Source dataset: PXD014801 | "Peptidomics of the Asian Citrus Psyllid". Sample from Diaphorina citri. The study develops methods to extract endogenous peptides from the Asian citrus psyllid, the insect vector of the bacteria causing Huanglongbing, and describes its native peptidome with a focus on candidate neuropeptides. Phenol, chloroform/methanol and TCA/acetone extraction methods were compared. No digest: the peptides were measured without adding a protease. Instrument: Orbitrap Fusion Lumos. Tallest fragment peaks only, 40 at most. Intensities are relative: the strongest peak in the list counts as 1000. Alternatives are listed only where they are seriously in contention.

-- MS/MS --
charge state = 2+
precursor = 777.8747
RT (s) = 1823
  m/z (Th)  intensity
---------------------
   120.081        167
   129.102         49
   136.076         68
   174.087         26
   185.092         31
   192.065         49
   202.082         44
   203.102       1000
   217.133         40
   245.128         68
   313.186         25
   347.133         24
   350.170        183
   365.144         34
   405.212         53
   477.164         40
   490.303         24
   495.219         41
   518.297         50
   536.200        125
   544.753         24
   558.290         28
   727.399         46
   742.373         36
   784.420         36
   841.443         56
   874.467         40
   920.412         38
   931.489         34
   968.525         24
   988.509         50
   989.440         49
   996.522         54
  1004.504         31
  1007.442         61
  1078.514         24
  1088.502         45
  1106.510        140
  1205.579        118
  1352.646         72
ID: NSYGGPSKESVVFPS
Probability correct: 99%
Calculated mass: 1553.7362 Da
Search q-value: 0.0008
Neutral mass: 1553.735 Da
Order not shown by the fragments: N1-S2, G4-E9, P14-S15
Peak identities:
* 203.10 = y2
* 350.17 = y3
* 120.08 = Imm-F
* 1106.51 = b11
* 1205.58 = b12
* 1352.65 = b13
* 245.13 = FP internal
* 136.08 = Imm-Y
* 1007.44 = b10
* 989.44 = b10-H2O
* 1088.50 = b11-H2O
* 202.08 = b2
* 495.22 = b10-H2O 2+
* 217.13 = FP-CO internal
* 874.47 = y8-H2O
* 920.41 = b9
* 365.14 = b3
* 185.09 = y2-H2O
* 558.29 = y11-H2O 2+
* 174.09 = a2
* 313.19 = PSK internal
* 347.13 = b3-H2O
* 544.75 = b11-H2O 2+
* 1078.51 = a11